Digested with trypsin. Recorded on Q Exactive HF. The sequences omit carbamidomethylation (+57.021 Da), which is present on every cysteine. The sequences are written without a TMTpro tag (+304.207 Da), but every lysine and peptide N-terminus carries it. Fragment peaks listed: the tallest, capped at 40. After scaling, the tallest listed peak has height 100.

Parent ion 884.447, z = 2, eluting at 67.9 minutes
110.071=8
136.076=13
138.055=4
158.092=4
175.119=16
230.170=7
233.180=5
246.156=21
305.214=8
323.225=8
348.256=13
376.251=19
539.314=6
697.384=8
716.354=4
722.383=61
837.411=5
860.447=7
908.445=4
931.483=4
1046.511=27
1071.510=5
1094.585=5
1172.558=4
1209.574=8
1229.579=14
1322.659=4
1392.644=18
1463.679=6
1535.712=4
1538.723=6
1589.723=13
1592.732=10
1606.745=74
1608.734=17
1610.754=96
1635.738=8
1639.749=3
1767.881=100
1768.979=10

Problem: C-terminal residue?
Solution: R (arginine).

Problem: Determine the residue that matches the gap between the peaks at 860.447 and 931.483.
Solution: The step is 71.036; alanine (A) has residue mass 71.037 and matches it.

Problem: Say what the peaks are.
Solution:
175.119 → y1 +R
246.156 → y2 +A
722.383 → y6
837.411 → y7 +D
908.445 → y8 +A
1071.510 → y9 +Y
1172.558 → y10 +T
1229.579 → y11 +G
1392.644 → y12 +Y
376.251 → b1 +A
539.314 → b2 +Y
697.384 → b4 +GT
860.447 → b5 +Y
931.483 → b6 +A
1046.511 → b7 +D
1209.574 → b8 +Y
1322.659 → b9 +L
158.092 → y1-NH3
348.256 → a1
1767.881 → parent
136.076 → immonium Y
305.214 → intact tag

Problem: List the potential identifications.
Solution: AYGTYADYLAEAR 0.99

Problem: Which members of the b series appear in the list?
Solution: b1, b2, b4, b5, b6, b7, b8 and b9.

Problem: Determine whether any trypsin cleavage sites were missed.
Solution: None were missed.

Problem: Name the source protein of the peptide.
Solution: COP9 signalosome subunit 7A (Cops7a, G3V8Z9), residues 90 to 102.